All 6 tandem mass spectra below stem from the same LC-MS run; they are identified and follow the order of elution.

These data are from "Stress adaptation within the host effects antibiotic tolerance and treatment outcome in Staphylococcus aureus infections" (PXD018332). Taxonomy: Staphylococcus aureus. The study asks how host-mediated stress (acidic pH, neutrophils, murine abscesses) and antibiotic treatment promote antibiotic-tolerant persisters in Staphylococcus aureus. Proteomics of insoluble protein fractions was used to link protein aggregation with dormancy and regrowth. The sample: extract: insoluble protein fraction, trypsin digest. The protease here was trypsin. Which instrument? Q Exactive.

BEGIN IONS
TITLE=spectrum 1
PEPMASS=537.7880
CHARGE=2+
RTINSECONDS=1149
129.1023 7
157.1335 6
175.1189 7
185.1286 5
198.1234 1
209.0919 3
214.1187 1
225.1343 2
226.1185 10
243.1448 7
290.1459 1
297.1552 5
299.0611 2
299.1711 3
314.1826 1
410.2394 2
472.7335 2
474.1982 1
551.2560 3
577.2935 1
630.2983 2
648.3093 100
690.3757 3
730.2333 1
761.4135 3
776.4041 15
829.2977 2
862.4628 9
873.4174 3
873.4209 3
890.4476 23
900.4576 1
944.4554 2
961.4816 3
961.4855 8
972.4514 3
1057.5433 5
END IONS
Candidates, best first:
#1 LANKPNFDR 99%
Modified residues: none
Formula: C47H75N15O14
Error: -0.3 ppm
Residues whose order the peaks leave open: N6-F7
Identified fragments: a2 (157.1335), y1 (175.1189), b2 (185.1286), int. NK (243.1448), y2 (290.1459), b3 (299.1711), int. ANK (314.1826), b4-NH3 (410.2394), y8-NH3^2 (472.7335), int. PNFD (474.1982), y4 (551.2560), y5-H2O (630.2983), y5 (648.3093), y6 (776.4041), y7-NH3 (873.4209), y7 (890.4476), b8 (900.4576), y8-NH3 (944.4554), y8 (961.4855)

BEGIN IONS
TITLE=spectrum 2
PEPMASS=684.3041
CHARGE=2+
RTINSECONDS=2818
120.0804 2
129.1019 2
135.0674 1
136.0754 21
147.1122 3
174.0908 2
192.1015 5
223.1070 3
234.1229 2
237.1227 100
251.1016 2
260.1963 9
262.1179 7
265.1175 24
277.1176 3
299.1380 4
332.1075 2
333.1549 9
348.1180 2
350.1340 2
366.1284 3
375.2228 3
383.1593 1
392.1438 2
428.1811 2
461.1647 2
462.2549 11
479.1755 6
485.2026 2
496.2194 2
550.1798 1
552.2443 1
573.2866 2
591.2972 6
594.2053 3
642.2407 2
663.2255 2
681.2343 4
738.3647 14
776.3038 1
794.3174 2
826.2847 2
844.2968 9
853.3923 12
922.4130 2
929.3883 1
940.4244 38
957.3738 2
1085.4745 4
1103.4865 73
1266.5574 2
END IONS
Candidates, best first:
#1 TYYSDFESDIK 99%
Modified residues: none
Formula: C62H86N12O23
Error: +0.6 ppm
Residues whose order the peaks leave open: none
Identified fragments: immonium F (120.0804), y1-H2O (129.1019), immonium Y (136.0754), y1 (147.1122), int. YS-CO (223.1070), a2 (237.1227), int. YS (251.1016), y2 (260.1963), b2 (265.1175), int. FE (277.1176), int. ESD (332.1075), int. YSD-H2O (348.1180), int. SDF (350.1340), int. YSD (366.1284), y3 (375.2228), int. DFE (392.1438), b3 (428.1811), y4 (462.2549), int. SDFE (479.1755), y9^2 (552.2443), y5-H2O (573.2866), y5 (591.2972), y6 (738.3647), y7 (853.3923), y8-H2O (922.4130), y8 (940.4244), y9-H2O (1085.4745), y9 (1103.4865), y10 (1266.5574)

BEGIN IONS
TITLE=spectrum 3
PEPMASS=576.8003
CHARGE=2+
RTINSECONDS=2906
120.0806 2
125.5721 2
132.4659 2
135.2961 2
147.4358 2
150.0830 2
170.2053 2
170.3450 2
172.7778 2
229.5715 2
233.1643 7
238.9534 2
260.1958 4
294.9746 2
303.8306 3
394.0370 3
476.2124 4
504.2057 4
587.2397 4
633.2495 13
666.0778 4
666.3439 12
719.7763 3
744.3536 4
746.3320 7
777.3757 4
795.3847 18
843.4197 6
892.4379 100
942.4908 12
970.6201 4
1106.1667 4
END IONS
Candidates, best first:
#1 LFPENYEIK 98%
Modified residues: none
Formula: C55H81N11O16
Error: -0.2 ppm
Residues whose order the peaks leave open: L1-F2, N5-E7, I8-K9
Identified fragments: immonium F (120.0806), a2 (233.1643), y2 (260.1958), int. PENY (504.2057), int. PENYE (633.2495), y5 (666.3439), int. PENYEI (746.3320), y6-H2O (777.3757), y6 (795.3847), y7 (892.4379)

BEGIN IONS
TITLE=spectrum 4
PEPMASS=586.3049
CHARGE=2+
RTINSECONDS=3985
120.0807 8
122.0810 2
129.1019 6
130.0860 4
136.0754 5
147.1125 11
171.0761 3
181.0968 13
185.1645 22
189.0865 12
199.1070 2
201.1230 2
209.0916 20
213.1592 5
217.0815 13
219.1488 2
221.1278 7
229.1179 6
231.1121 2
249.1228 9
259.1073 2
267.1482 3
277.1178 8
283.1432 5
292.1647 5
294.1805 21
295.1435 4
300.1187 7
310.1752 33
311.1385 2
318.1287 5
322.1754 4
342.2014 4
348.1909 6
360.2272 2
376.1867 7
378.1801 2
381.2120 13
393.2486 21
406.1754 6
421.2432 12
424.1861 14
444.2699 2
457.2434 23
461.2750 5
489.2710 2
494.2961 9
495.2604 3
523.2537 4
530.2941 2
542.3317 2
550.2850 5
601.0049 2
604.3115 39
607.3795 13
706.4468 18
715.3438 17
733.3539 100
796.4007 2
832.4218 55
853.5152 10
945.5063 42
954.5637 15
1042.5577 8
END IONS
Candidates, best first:
#1 EPLVEFFYK 99%
Modified residues: none
Formula: C59H82N10O15
Error: -0.7 ppm
Residues whose order the peaks leave open: none
Identified fragments: immonium F (120.0807), y1-H2O (129.1019), y1-NH3 (130.0860), immonium Y (136.0754), y1 (147.1125), int. LV-CO (185.1645), a2 (199.1070), int. VE-CO (201.1230), b2-H2O (209.0916), int. LV (213.1592), int. VE (229.1179), int. EF-CO (249.1228), int. EF-H2O (259.1073), int. FF-CO (267.1482), int. EF (277.1178), int. FY-CO (283.1432), y2-H2O (292.1647), int. FF (295.1435), y2 (310.1752), int. FY (311.1385), b3-H2O (322.1754), int. LVE (342.2014), int. VEF (376.1867), int. EFF-H2O (406.1754), b4-H2O (421.2432), int. EFF (424.1861), y3 (457.2434), int. LVEF (489.2710), int. VEFF (523.2537), b5-H2O (550.2850), y4 (604.3115), y5-H2O (715.3438), y5 (733.3539), y6 (832.4218), y7 (945.5063), y8 (1042.5577)
Apparently also in the isolation window: SETFVIISFK, 2+, precursor 585.82. Ions: b2 (217.0815), y2 (294.1805), b3 (318.1287), y3 (381.2120), y4 (494.2961), y5 (607.3795), y6 (706.4468), y7 (853.5152), y8 (954.5637)

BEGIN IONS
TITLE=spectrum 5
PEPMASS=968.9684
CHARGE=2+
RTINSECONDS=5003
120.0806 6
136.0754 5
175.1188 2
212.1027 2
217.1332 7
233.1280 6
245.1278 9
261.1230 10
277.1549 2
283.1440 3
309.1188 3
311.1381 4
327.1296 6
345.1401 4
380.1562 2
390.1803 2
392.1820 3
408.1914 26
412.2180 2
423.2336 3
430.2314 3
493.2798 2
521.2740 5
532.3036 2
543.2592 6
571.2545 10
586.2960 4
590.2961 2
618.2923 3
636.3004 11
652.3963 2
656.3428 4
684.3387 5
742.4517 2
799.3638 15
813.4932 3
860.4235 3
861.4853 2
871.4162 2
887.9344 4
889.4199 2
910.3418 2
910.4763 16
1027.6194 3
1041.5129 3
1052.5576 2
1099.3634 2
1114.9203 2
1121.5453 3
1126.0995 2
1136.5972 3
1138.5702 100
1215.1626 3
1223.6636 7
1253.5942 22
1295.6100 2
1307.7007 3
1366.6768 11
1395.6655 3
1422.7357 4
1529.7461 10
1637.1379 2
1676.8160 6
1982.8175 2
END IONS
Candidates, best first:
#1 YPFYLDPMPNLYFTR 99%
Modified residues: none
Formula: C95H129N19O23S
Error: -0.4 ppm
Residues whose order the peaks leave open: Y1-P2, P9-L11, F13-T14
Identified fragments: immonium F (120.0806), immonium Y (136.0754), y1 (175.1188), int. PN (212.1027), int. PF-CO (217.1332), a2 (233.1280), int. PF (245.1278), b2 (261.1230), int. YL (277.1549), int. FY-CO (283.1440), int. FY (311.1381), b3-H2O (390.1803), int. YLD (392.1820), b3 (408.1914), y3 (423.2336), int. PFYL (521.2740), a4 (543.2592), b4 (571.2545), y4 (586.2960), y10-H2O^2 (618.2923), int. PFYLD (636.3004), a5 (656.3428), b5 (684.3387), b6 (799.3638), y7 (910.4763), y8 (1041.5129), y9-NH3 (1121.5453), y9 (1138.5702), y10 (1253.5942), y11 (1366.6768), y12 (1529.7461), y13 (1676.8160)

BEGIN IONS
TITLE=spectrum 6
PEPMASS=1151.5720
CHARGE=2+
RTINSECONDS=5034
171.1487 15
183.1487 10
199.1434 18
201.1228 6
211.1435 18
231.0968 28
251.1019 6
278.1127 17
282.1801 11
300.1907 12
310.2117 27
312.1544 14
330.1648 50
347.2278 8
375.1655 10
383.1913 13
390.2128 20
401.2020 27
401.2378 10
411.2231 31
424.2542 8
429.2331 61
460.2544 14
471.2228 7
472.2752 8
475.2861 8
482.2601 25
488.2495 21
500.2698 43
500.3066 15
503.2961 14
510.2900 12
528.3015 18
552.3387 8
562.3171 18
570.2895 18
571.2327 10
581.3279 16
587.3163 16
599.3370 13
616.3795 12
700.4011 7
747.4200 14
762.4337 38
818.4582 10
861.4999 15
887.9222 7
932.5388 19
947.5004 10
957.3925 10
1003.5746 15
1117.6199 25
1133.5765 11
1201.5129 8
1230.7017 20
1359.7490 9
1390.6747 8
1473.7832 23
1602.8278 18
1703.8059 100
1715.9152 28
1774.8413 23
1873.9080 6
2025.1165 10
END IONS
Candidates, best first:
#1 VVTEVAPTDEQWEAMLLGWK 99%
Modified residues: none
Formula: C105H160N24O32S
Error: -2.5 ppm
Residues whose order the peaks leave open: P7-D9, E10-Q11, G18-K20
Identified fragments: a2 (171.1487), b2 (199.1434), b3-H2O (282.1801), b3 (300.1907), int. VTE-H2O (312.1544), int. VTE (330.1648), y3 (390.2128), int. TEVA (401.2020), a4 (401.2378), b4-H2O (411.2231), b4 (429.2331), a5 (500.3066), y4 (503.2961), b5-H2O (510.2900), b5 (528.3015), int. PTDEQ (571.2327), b6-H2O (581.3279), b6 (599.3370), y5 (616.3795), y6 (747.4200), y7 (818.4582), y15^2 (887.9222), y8 (947.5004), y9 (1133.5765), y11 (1390.6747), y14 (1703.8059), y15 (1774.8413), y16 (1873.9080)